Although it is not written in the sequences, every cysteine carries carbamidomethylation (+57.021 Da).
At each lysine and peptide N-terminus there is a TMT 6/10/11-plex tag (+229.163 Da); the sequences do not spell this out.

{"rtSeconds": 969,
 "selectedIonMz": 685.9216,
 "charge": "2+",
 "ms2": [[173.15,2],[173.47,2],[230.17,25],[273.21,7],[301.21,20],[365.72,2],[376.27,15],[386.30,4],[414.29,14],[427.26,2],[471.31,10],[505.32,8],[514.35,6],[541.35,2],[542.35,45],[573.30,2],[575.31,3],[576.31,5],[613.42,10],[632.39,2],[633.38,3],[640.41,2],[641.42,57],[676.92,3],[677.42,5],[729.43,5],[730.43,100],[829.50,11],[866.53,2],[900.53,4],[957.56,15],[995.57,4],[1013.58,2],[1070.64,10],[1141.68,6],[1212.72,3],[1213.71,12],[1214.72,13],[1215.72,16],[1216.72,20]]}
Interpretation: ALGAVPQEK
Confidence in the match: very strong, 99%
Mods: only the fixed ones; Molecular formula: C56[13C]8H109N13[15N]2O17; Calculated mass: 1369.8335 Da; Matched intensity: 80%; Bond coverage: 8 of 8; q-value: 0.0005; Neutral mass: 1369.829 Da; Residues whose order the peaks leave open: none
Peak identities: 376.27 y1, 505.32 y2, 633.38 y3, 730.43 y4, 365.72 y4^2+, 829.50 y5, 900.53 y6, 957.56 y7, 1070.64 y8, 301.21 b1, 414.29 b2, 471.31 b3, 542.35 b4, 641.42 b5, 866.53 b7, 995.57 b8, 273.21 a1, 386.30 a2, 514.35 a4, 613.42 a5, 676.92 precursor-H2O^2+, 230.17 cleaved tag, 677.42 precursor-H2O^2+ isotope

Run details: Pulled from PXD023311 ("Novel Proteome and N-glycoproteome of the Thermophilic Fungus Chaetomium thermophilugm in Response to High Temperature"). The sample was prepared from Thermochaetoides thermophila. Experimental condition: strain: CGMCC 3.17990; material: mycelium; medium: CCM medium; time: 3 days growth; temperature: 30, 50 and 55 °C mixed in one TMT set; fraction: 5. Proteolysis was carried out with trypsin. Run on Q Exactive Plus, fragmented with HCD.